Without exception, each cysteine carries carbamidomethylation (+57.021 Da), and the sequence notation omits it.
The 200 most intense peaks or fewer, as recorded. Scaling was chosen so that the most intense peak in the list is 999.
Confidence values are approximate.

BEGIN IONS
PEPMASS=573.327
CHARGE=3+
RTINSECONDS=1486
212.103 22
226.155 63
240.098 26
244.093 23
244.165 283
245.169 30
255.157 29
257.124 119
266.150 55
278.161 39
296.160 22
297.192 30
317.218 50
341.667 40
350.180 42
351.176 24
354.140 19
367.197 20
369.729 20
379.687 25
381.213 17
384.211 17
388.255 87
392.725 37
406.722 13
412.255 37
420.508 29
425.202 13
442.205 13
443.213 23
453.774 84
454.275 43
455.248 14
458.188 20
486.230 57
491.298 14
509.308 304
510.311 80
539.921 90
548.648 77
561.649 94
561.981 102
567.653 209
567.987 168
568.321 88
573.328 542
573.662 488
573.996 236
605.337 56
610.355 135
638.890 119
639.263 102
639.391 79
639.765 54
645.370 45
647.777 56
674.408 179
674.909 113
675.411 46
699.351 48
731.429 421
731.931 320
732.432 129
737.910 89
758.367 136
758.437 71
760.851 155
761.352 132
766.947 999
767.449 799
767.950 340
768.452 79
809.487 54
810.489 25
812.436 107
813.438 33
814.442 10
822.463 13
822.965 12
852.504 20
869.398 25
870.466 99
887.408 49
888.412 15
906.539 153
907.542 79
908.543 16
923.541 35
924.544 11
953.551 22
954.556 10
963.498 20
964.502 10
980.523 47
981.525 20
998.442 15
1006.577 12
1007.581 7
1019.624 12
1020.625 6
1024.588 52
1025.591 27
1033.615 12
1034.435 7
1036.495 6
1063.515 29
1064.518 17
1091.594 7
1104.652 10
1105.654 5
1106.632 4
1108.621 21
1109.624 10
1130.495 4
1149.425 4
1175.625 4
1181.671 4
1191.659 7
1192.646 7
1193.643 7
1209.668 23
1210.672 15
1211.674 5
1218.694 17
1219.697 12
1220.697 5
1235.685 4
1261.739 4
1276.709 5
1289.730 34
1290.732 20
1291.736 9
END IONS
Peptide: GQANATRIPAKTPPAPK (0.99)
Molecular formula: C75H128N24O22 | Calculated monoisotopic mass: 1716.9635 Da | Share of listed intensity explained: 79% | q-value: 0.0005 | Protein match: Microtubule-associated protein tau (MAPT, P10636) | Position in protein: 481-497 | Organism: Homo sapiens | Residues the ladder does not order: G1-Q2, T6-R7, P14-A15, P16-K17
Annotation:
| m/z | ion |
|---|---|
| 766.947 | y15^2+ |
| 767.449 | y15^2+ iso1 |
| 573.328 | prec^3+ |
| 573.662 | prec^3+ iso1 |
| 731.429 | y14^2+ |
| 767.950 | y15^2+ iso2 |
| 731.931 | y14^2+ iso1 |
| 509.308 | y5 |
| 244.165 | y2 |
| 573.996 | prec^3+ iso2 |
| 567.653 | prec-NH3^3+ |
| 674.408 | y13^2+ |
| 567.987 | prec-NH3^3+ iso1 |
| 906.539 | y9 |
| 610.355 | y6 |
| 732.432 | y14^2+ iso2 |
| 257.124 | b3 |
| 638.890 | y12^2+ |
| 674.909 | y13^2+ iso1 |
| 812.436 | b8 |
| 737.910 | b15^2+ |
| 568.321 | prec-NH3^3+ iso2 |
| 453.774 | y9^2+ |
| 510.311 | y5 iso1 |
| 768.452 | y15^2+ iso3 |
| 907.542 | y9 iso1 |
| 639.391 | y12^2+ iso1 |
| 758.437 | y15-NH3^2+ |
| 226.155 | y2-H2O |
| 605.337 | b12^2+ |
| 266.150 | internal PPA |
| 809.487 | y8 |
| 699.351 | b7 |
| 980.523 | b10 |
| 675.411 | y13^2+ iso2 |
| 454.275 | y9^2+ iso1 |
| 350.180 | b7^2+ |
| 341.667 | b7-NH3^2+ |
| 412.255 | y4 |
| 813.438 | b8 iso1 |
| 297.192 | y3-H2O |
| 245.169 | y2 iso1 |
| 255.157 | y5^2+ |
| 240.098 | b3-NH3 |
| 810.489 | y8 iso1 |
| 1209.668 | b12 |
| 296.160 | internal TPP |
| 1108.621 | b11 |
| 369.729 | y7^2+ |
| 981.525 | b10 iso1 |
| 367.197 | internal TPPA |
| 963.498 | b10-NH3 |
| 354.140 | b4-NH3 |
| 908.543 | y9 iso2 |
| 1210.672 | b12 iso1 |
| 455.248 | b9^2+ |
| 822.463 | y16-NH3^2+ |
| 406.722 | b8^2+ |
| 442.205 | b5 |
| 1019.624 | y10 |
| 822.965 | y16-NH3^2+ iso1 |
| 814.442 | b8 iso2 |
| 1109.624 | b11 iso1 |
| 964.502 | b10-NH3 iso1 |
| 1191.659 | b12-H2O |
| 1193.643 | b12-NH3 iso1 |
| 1091.594 | b11-NH3 |
| 1192.646 | b12-NH3 |
| 1020.625 | y10 iso1 |
| 1211.674 | b12 iso2 |
| 1181.671 | a12 |

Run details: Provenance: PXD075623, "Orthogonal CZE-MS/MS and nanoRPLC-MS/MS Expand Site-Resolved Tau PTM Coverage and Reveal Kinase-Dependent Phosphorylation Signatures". The sample is from Homo sapiens. Recorded for this sample: material: recombinant tau protein; treatment: GSK3β in vitro phosphorylation; tau isoform: 2N4R. Enzyme: trypsin. Fragment spectra were generated by HCD and measured on Orbitrap Exploris 480.